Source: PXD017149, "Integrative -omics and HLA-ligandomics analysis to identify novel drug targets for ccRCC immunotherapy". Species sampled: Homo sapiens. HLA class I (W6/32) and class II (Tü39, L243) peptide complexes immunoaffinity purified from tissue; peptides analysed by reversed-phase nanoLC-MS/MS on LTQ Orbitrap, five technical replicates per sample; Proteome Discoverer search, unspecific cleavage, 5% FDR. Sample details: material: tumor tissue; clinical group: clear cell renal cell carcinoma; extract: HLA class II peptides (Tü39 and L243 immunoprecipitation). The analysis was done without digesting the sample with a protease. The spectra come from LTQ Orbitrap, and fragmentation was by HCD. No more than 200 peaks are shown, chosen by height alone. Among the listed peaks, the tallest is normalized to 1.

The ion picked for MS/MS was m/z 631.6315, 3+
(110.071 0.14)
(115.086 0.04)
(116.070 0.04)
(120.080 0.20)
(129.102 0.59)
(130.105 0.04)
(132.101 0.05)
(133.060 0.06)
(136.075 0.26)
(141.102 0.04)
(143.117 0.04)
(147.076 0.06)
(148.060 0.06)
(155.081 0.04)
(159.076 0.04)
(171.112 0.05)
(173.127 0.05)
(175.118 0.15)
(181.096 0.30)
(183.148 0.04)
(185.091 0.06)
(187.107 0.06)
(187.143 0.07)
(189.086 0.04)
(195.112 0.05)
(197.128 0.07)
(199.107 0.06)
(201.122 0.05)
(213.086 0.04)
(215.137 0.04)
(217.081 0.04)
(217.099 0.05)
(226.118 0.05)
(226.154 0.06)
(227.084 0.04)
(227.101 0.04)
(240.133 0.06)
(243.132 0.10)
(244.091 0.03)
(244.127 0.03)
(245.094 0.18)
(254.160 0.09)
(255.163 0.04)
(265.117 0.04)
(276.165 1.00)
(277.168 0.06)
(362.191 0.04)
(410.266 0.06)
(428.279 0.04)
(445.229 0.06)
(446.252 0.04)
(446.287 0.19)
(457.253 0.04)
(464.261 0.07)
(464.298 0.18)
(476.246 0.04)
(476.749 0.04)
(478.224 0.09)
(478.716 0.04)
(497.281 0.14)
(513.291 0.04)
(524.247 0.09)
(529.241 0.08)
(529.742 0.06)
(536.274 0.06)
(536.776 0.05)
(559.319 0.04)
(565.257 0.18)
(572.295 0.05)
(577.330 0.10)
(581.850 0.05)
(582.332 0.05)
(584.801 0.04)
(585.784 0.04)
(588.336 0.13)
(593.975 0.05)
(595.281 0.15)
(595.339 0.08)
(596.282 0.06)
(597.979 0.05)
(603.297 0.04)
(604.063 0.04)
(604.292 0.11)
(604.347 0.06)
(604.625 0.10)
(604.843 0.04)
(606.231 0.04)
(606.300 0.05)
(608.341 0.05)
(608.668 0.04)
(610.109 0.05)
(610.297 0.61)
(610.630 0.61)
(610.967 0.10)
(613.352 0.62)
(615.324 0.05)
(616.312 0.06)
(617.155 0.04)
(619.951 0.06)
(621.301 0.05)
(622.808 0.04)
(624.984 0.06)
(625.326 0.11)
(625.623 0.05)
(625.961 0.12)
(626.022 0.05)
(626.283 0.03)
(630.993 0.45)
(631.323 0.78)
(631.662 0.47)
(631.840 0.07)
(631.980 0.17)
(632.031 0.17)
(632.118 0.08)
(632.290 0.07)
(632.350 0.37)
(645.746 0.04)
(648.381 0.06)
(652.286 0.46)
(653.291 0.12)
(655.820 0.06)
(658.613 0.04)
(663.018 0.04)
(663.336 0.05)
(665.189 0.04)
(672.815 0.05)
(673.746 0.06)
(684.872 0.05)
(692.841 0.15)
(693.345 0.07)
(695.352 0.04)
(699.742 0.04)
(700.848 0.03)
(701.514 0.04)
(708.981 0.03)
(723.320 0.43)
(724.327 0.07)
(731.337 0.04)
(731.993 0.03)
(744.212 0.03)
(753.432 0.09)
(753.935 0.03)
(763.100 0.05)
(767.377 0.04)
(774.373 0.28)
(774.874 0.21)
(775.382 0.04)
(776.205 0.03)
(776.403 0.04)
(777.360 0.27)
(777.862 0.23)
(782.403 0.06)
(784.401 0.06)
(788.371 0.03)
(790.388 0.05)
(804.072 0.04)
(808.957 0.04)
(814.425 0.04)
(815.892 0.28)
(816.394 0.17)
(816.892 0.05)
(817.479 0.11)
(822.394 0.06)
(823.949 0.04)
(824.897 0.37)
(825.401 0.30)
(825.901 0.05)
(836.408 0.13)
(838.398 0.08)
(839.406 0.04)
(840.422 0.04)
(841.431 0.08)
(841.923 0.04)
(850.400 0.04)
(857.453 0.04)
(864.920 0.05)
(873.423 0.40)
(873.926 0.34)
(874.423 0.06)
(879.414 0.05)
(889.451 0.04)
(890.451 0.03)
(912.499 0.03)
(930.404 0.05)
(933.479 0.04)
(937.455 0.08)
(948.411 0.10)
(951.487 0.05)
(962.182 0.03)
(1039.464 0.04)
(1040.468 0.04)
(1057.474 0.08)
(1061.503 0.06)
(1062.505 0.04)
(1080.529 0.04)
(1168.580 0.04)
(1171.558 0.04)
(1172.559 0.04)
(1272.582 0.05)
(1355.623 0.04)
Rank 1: M(+15.99)PTYGRSFTLASSSDTR
Confidence in the match: confident
Modifications: oxidation on M1
Elemental formula: C79H125N23O29S
Calculated mass: 1891.8734 Da
Precursor error: -0.4 ppm
Matched intensity: 44%
Bonds covered: 13 of 16
Source protein: Chitotriosidase-1 (CHIT1, Q13231)
Protein positions: 264-280
Measured neutral mass: 1891.873 Da
Order not shown by the fragments: G5-R6, S7-F8, S14-D15
Interpreted peaks: y2 = 276.165, parent-CH4SO+++ isotope = 610.630, parent-CH4SO+++ = 610.297, y6 = 652.286, y7 = 723.320, y16++ = 873.423, y15++ = 824.897, y16++ isotope = 873.926, b2-CH4SO = 181.096, y15++ isotope = 825.401, y14++ = 774.373, y15-H2O++ = 815.892, imm. Y = 136.075, y14++ isotope = 774.874, imm. F = 120.080, b2 = 245.094, y5 = 565.257, y15-H2O++ isotope = 816.394, y13++ = 692.841, y1 = 175.118, y8 = 836.408, parent-H2O+++ isotope = 625.961, y6 isotope = 653.291, parent-CH4SO+++ 2nd isotope = 610.967, y4 = 478.224, b9 = 1057.474, b9++ = 529.241, y9 = 937.455, y7 isotope = 724.327, y13++ isotope = 693.345, internal TL-H2O = 197.128, internal TL-CO = 187.143, b9++ isotope = 529.742, internal PT = 199.107, y2 isotope = 277.168, y16++ 2nd isotope = 874.423, parent-H2O+++ = 625.623, y15++ 2nd isotope = 825.901, a2 = 217.099, b11++ = 621.301, y15-H2O++ 2nd isotope = 816.892, internal PT-CO = 171.112, internal AS = 159.076, internal TY = 265.117, internal DT-CO = 189.086, b10++ = 585.784, y14++ 2nd isotope = 775.382, y11 = 1171.558, y11 isotope = 1172.559, internal DT = 217.081, b9-H2O isotope = 1040.468, b2-H2O = 227.084, b8++ = 478.716, b9-H2O = 1039.464, internal TL = 215.137